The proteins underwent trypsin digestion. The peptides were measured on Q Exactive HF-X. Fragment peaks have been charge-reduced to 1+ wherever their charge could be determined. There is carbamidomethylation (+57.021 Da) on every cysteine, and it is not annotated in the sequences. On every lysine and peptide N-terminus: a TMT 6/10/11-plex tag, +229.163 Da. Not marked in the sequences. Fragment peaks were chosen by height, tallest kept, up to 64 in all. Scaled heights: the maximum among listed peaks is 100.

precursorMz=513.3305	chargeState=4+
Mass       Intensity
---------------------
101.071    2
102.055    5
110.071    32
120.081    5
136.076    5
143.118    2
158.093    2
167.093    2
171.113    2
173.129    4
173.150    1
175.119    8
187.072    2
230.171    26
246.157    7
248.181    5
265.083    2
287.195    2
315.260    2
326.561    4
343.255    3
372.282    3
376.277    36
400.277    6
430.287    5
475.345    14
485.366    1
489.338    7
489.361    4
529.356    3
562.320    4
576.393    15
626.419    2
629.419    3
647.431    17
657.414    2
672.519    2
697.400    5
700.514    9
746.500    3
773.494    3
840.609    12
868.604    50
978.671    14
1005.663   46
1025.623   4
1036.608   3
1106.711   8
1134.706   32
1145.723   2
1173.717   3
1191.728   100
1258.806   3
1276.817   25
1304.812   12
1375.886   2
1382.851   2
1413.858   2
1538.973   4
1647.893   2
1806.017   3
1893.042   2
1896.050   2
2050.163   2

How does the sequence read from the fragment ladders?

Precursor (4+) at m/z 513.3305: neutral mass 2049.293 Da.

The y ladder begins at 19.018 (water plus a proton) and is read from the C-terminus:
y1 376.277: +357.259 = K(+229.16)
y2 475.345: +99.068 = V
y3 576.393: +101.048 = T
y4 647.431: +71.038 = A
y5 746.500: +99.069 = V
Delta (MH+ - last y): 1303.80 = an unassigned stretch

In the b series, reading runs from the N-terminus and begins at a proton (1.007):
b1 343.255: +342.248 = L/I with the terminal +229.16
b2 700.514: +357.259 = K(+229.16)
b4 868.604: +168.090 = a gap that may be A + P (this step gives no order)
b5 1005.663: +137.059 = H
b6 1134.706: +129.043 = E
b7 1191.728: +57.022 = G
b8 1304.812: +113.084 = L/I

Combined: LK[gap 168.090]HEGLVATVK. These steps give only the mass of each gap. Any L could be I.

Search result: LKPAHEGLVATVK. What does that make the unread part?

PA accounts for the 168.090 gap (calc. 168.090).
The peptide's calculated mass is 2049.292 Da.

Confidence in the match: 99%
Explained peaks:
- y1, 376.277
- y2, 475.345
- y3, 576.393
- y4, 647.431
- y5, 746.500
- b1, 343.255
- b2, 700.514
- b4, 868.604
- b5, 1005.663
- b6, 1134.706
- b7, 1191.728
- b8, 1304.812
- y4-H2O, 629.419
- b7-H2O, 1173.717
- a1, 315.260
- a2, 672.519
- a4, 840.609
- a6, 1106.711
- a8, 1276.817
- internal GL-CO, 143.118
- internal GL, 171.113
- internal EG, 187.072
- immonium E, 102.055
- immonium H, 110.071
- cleaved tag, 230.171